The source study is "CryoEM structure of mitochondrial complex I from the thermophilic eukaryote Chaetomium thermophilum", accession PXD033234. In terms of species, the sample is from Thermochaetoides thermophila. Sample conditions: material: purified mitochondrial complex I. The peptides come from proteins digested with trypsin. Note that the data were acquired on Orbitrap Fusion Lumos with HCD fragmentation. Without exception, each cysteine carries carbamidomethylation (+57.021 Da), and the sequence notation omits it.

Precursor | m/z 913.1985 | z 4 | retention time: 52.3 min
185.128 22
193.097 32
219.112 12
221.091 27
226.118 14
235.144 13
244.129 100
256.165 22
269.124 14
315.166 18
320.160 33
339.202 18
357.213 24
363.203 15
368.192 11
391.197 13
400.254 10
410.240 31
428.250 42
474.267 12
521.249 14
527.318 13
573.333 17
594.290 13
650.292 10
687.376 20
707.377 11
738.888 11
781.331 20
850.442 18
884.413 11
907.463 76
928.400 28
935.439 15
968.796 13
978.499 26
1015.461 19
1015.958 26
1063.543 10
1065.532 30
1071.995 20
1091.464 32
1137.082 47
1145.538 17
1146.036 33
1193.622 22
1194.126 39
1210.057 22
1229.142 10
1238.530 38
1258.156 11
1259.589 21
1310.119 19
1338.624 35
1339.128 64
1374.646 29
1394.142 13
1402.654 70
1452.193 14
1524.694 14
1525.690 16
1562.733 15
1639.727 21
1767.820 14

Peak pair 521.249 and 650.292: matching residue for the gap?
Subtraction gives 129.043, which matches the residue mass of glutamate (E) (129.043).

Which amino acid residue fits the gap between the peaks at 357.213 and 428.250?
A residue mass of 71.037, that of alanine (A), matches the observed gap of 71.037.

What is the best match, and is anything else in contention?
TAALAVGYVGAGTVEFIFDKDTGKFYFMEMNTR
P(correct): 0.99

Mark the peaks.
int(AL) 185.13 | int(GY-CO) 193.10 | int(GY) 221.09 | b3-H2O 226.12 | b3 244.13 | int(AAL) 256.17 | int(VGY) 320.16 | b4-H2O 339.20 | b4 357.21 | int(FDK) 391.20 | a5 400.25 | b5-H2O 410.24 | b5 428.25 | y4 521.25 | b6 527.32 | y5 650.29 | y6 781.33 | y14^2+ 884.41 | y7 928.40 | y24^3+ 935.44 | y16^2+ 1015.46 | y16^2+ M+1 1015.96 | b21^2+ 1063.54 | y17^2+ 1072.00 | y8 1091.46 | y18^2+ 1145.54 | y18^2+ M+1 1146.04 | y19^2+ 1210.06 | y9 1238.53 | y20^2+ 1259.59 | y21^2+ 1310.12 | y22^2+ 1338.62 | y22^2+ M+1 1339.13 | y24-NH3^2+ 1394.14 | y24^2+ 1402.65 | y25^2+ 1452.19 | y12 1524.69 | y12 M+1 1525.69 | y13 1639.73 | y14 1767.82
Likely interfering peptide: AFFDLLKGPTASLDAVVGHEGFLAGASAGYNVQQAK (4+, m/z 913.22): b2 219.11 | y4 474.27 | y5 573.33 | b5 594.29 | y6 687.38 | b6 707.38 | y7 850.44 | y8 907.46 | y9 978.50 | y10 1065.53